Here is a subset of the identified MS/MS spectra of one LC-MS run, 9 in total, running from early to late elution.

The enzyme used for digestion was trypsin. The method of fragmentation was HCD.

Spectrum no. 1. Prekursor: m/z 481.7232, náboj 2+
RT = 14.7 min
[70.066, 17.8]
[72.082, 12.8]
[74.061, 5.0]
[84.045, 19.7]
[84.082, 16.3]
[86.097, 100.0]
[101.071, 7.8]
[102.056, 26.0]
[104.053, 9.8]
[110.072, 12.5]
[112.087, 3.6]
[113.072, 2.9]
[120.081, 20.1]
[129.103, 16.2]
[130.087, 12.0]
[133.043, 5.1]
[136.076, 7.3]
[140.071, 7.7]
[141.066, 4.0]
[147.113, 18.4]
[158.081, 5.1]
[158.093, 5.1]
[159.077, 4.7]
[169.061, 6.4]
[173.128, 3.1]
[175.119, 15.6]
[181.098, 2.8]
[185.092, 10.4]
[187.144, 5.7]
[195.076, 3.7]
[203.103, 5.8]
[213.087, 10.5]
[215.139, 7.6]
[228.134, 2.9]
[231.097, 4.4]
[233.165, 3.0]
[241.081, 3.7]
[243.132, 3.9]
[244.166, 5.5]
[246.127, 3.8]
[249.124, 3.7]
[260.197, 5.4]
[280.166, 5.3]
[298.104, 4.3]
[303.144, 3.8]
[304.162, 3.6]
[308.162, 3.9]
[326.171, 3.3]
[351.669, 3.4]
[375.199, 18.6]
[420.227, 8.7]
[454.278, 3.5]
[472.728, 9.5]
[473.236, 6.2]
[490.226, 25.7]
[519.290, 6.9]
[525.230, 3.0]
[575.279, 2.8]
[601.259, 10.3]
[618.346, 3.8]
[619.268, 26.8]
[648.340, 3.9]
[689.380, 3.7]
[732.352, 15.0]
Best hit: ETLEDAER
Estimated probability: 90%
Precursor error: -3.5 ppm; Bonds covered: 6 of 7
Peak assignments:
m/z 74.061: T immonium
m/z 84.045: E-H2O immonium
m/z 86.097: L/I immonium
m/z 102.056: a1
m/z 112.087: R-NH3 immonium
m/z 158.093: y1-NH3
m/z 175.119: y1
m/z 187.144: TL-CO internal
m/z 203.103: a2
m/z 213.087: b2-H2O
m/z 215.139: TL internal
m/z 231.097: b2
m/z 243.132: LE internal
m/z 304.162: y2
m/z 326.171: b3-H2O
m/z 375.199: y3
m/z 490.226: y4
m/z 601.259: y5-H2O
m/z 619.268: y5
m/z 732.352: y6

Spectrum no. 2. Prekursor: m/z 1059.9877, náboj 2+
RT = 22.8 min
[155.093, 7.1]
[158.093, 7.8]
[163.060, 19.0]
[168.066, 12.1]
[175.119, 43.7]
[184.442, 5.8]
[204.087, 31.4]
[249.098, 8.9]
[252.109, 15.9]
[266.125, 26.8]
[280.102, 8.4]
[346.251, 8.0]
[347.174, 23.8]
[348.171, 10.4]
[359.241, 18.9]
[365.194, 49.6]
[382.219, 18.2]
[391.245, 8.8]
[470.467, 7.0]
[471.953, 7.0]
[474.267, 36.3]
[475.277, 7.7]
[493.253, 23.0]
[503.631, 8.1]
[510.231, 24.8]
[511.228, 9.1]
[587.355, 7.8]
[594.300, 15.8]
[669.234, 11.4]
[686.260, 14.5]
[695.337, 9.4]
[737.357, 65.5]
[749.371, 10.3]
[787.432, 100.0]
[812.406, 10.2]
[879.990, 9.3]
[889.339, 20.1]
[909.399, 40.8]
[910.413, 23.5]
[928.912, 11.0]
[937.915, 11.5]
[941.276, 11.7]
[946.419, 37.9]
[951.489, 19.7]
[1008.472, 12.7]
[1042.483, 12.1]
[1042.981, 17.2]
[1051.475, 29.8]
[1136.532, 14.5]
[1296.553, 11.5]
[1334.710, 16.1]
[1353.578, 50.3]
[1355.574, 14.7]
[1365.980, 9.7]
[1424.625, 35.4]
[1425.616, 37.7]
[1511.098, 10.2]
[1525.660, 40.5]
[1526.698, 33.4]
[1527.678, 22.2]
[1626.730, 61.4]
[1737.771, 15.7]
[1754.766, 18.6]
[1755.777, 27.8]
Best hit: LNHQTTAGC(+57.02)QVGDQVYGDR
Estimated probability: 99%
Precursor error: +2.8 ppm; Bonds covered: 13 of 18
Peak assignments:
m/z 158.093: y1-NH3
m/z 175.119: y1
m/z 252.109: NH internal
m/z 266.125: HQ internal
m/z 348.171: b3-NH3
m/z 365.194: b3
m/z 493.253: b4
m/z 510.231: y4
m/z 594.300: b5
m/z 695.337: b6
m/z 737.357: y6
m/z 909.399: y8
m/z 937.915: y17-NH3^2+
m/z 946.419: y17^2+
m/z 1008.472: y9
m/z 1051.475: precursor-NH3^2+
m/z 1136.532: y10
m/z 1296.553: y11
m/z 1353.578: y12
m/z 1424.625: y13
m/z 1425.616: y13 13C
m/z 1525.660: y14
m/z 1626.730: y15
m/z 1737.771: y16-NH3
m/z 1754.766: y16
m/z 1755.777: b16-NH3

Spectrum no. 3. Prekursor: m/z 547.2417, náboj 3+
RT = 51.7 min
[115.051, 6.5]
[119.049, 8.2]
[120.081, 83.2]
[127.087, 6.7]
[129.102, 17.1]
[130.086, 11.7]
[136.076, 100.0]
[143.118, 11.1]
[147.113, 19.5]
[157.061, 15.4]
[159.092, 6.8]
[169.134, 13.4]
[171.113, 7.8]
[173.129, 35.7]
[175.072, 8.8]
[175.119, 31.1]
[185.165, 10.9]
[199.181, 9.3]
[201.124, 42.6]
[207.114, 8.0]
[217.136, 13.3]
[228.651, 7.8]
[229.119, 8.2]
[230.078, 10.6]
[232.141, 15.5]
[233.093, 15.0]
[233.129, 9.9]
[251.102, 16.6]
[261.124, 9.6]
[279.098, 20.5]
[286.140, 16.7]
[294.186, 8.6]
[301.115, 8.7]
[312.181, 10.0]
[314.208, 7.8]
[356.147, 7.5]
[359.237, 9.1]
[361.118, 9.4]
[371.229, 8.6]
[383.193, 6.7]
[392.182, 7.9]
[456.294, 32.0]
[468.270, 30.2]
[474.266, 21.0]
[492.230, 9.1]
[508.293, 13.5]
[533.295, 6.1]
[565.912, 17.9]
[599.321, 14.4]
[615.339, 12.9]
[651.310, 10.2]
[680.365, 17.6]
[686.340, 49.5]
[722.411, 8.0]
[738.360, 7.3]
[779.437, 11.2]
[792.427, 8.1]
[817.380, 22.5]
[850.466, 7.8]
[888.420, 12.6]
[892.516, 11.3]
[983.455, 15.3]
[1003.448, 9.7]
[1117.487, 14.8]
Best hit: YDLMNDAMSMGVHR
Estimated probability: 99%
Precursor error: +4.9 ppm; Bonds covered: 10 of 13
Peak assignments:
m/z 136.076: Y immonium
m/z 175.119: y1
m/z 251.102: a2
m/z 279.098: b2
m/z 301.115: NDA internal
m/z 312.181: y2
m/z 361.118: MND internal
m/z 392.182: b3
m/z 468.270: y4
m/z 686.340: y6
m/z 817.380: y7
m/z 888.420: y8
m/z 1003.448: y9
m/z 1117.487: y10

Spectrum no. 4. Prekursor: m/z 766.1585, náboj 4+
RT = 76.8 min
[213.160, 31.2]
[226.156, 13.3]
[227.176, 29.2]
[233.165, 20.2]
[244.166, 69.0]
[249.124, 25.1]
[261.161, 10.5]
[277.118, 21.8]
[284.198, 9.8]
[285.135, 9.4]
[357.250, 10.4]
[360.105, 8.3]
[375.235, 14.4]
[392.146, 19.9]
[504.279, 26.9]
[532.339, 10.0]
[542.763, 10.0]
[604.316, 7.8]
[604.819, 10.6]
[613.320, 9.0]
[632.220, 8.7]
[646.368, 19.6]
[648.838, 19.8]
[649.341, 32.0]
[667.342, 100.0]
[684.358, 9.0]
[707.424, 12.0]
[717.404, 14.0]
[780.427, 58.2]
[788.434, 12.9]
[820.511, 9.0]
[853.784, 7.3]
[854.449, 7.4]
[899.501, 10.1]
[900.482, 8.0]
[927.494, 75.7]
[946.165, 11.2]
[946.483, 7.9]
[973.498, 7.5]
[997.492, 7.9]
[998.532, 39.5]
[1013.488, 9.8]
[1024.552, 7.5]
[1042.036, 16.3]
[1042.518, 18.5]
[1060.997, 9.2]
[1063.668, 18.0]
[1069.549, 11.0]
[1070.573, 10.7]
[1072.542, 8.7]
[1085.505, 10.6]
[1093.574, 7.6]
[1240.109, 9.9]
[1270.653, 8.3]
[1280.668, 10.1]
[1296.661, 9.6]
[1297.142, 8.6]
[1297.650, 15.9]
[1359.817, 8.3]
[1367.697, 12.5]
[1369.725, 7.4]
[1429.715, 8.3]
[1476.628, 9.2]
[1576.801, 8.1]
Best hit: IIFEDDEALAFHDVSPQAPIHFLVIPK
Estimated probability: 90%
Precursor error: +2.9 ppm; Bonds covered: 7 of 26
Peak assignments:
m/z 226.156: y2-H2O
m/z 227.176: b2
m/z 244.166: y2
m/z 357.250: y3
m/z 532.339: y9^2+
m/z 853.784: y23^3+
m/z 899.501: y16^2+
m/z 1063.668: y9
m/z 1359.817: y12
Probably mixed in: VLAQGIHFSASNAAFLYETVR, charge 3, m/z 765.40; its peaks: b2 213.160, b3 284.198, y3 375.235, y4 504.279, y5 667.342, y6 780.427, y7 927.494, y8 998.532, b10 1024.552, y11 1270.653

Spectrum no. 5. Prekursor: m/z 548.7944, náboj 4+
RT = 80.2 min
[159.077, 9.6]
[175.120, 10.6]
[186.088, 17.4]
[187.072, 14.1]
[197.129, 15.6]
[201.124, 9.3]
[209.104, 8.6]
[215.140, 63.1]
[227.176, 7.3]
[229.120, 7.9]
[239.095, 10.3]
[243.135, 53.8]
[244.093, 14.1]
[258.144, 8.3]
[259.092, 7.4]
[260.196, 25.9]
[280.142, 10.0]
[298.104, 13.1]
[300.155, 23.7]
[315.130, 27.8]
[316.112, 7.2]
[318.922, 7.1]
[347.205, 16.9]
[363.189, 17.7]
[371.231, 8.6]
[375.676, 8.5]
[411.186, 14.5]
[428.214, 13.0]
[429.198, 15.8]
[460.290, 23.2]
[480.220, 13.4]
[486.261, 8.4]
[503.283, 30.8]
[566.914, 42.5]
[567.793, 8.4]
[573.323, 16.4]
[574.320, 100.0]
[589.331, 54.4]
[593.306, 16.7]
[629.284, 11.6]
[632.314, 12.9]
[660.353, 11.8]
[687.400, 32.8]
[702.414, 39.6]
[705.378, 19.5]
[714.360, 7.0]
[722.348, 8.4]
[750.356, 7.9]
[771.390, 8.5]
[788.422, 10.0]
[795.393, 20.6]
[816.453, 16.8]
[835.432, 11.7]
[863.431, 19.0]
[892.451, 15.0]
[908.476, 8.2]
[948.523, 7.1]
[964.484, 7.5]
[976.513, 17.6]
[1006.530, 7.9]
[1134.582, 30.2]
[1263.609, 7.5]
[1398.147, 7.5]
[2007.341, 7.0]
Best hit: LEGELLAAHAELEEIANELK
Estimated probability: 90%
Precursor error: +5.1 ppm; Bonds covered: 9 of 19
Peak assignments:
m/z 215.140: a2
m/z 243.135: b2
m/z 260.196: y2
m/z 280.142: AAH internal
m/z 298.104: EGE-H2O internal
m/z 300.155: b3
m/z 315.130: ANE internal
m/z 316.112: EGE internal
m/z 371.231: y3-H2O
m/z 411.186: b4-H2O
m/z 428.214: EIAN internal
m/z 429.198: b4
m/z 486.261: y4-NH3
m/z 503.283: y4
m/z 567.793: b11^2+
m/z 574.320: y5
m/z 687.400: y6
m/z 816.453: y7
m/z 1134.582: b11

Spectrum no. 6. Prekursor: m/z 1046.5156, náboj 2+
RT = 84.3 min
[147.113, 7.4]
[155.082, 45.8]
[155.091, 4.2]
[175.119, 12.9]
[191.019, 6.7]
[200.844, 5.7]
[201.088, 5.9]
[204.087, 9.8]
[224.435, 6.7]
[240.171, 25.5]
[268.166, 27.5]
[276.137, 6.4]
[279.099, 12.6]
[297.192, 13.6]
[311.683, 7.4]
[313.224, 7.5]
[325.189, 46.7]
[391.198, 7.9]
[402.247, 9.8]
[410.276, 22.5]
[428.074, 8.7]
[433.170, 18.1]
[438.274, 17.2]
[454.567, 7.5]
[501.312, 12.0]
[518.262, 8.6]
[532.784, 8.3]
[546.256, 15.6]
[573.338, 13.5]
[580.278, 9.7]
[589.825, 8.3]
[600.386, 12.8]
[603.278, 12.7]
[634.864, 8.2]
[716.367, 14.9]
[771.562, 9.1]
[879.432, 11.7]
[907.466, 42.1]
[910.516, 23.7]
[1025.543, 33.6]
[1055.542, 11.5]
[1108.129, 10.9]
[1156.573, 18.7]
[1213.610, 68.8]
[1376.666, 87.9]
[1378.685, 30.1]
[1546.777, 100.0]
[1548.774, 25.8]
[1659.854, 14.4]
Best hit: YDPGIGIYGMDFYVVLNR
Estimated probability: 99%
Precursor error: +1.5 ppm; Bonds covered: 13 of 17
Peak assignments:
m/z 155.082: PG internal
m/z 175.119: y1
m/z 268.166: PGI internal
m/z 279.099: b2
m/z 325.189: PGIG internal
m/z 391.198: GIYG internal
m/z 402.247: y3
m/z 433.170: b4
m/z 438.274: PGIGI internal
m/z 501.312: y4
m/z 518.262: a5
m/z 546.256: b5
m/z 600.386: y5
m/z 603.278: b6
m/z 716.367: b7
m/z 879.432: b8
m/z 907.466: y16^2+
m/z 910.516: y7
m/z 1025.543: y8
m/z 1156.573: y9
m/z 1213.610: y10
m/z 1376.666: y11
m/z 1546.777: y13
m/z 1659.854: y14

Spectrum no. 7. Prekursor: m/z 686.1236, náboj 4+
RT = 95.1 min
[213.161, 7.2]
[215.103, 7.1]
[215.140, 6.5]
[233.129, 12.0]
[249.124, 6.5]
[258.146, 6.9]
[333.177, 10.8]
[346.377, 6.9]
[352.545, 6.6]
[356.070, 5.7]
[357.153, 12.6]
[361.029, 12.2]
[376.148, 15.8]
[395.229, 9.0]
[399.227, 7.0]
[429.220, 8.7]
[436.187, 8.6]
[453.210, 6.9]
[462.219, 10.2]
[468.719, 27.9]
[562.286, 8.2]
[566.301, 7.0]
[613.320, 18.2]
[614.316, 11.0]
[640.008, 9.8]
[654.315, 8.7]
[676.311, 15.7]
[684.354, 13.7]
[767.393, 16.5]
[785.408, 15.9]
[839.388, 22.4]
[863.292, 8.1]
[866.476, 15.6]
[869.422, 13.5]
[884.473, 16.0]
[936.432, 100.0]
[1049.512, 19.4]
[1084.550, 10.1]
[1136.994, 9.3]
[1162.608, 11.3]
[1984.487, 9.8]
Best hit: LVGEDGLTVLLNNAGILLPYDVEGEK
Estimated probability: 90%
Precursor error: +4.3 ppm; Bonds covered: 12 of 25
Peak assignments:
m/z 213.161: b2
m/z 215.103: DV internal
m/z 215.140: LT internal
m/z 258.146: y2-H2O
m/z 333.177: y3
m/z 357.153: NNAG internal
m/z 376.148: PYD internal
m/z 399.227: b4
m/z 462.219: y4
m/z 468.719: y8^2+
m/z 676.311: y6
m/z 684.354: b7
m/z 767.393: b8-H2O
m/z 785.408: b8
m/z 839.388: y7
m/z 866.476: b9-H2O
m/z 884.473: b9
m/z 936.432: y8
m/z 1049.512: y9
m/z 1162.608: y10

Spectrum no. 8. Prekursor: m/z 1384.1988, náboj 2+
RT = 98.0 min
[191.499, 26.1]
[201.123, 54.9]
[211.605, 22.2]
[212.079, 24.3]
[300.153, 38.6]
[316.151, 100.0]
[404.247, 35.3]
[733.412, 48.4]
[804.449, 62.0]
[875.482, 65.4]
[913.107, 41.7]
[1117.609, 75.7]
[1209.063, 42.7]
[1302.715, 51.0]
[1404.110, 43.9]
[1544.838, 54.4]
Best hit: TVDIAYGGENGFNQAIELAADTLASVK
Estimated probability: 90%
Precursor error: +4.3 ppm; Bonds covered: 7 of 26
Peak assignments:
m/z 201.123: b2
m/z 300.153: DIA internal
m/z 316.151: b3
m/z 404.247: y4
m/z 733.412: y7
m/z 804.449: y8
m/z 875.482: y9
m/z 1117.609: y11

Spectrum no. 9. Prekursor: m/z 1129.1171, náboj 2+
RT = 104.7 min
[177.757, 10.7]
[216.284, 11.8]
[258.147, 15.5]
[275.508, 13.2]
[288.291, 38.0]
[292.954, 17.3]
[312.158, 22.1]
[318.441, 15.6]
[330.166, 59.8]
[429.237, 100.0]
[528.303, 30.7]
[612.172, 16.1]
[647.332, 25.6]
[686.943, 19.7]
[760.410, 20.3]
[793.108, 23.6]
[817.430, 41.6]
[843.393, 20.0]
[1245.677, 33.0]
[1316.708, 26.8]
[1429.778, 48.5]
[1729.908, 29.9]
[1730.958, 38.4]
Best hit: (+42.01)-SSIVVGSGVLAETVVGLLC(+57.02)AAGR
Estimated probability: 90%
Precursor error: +2.2 ppm; Bonds covered: 9 of 22
Peak assignments:
m/z 312.158: b3-H2O
m/z 330.166: b3
m/z 429.237: b4
m/z 528.303: b5
m/z 647.332: y6
m/z 760.410: y7
m/z 817.430: y8
m/z 1245.677: y12
m/z 1316.708: y13
m/z 1429.778: y14
m/z 1729.908: y18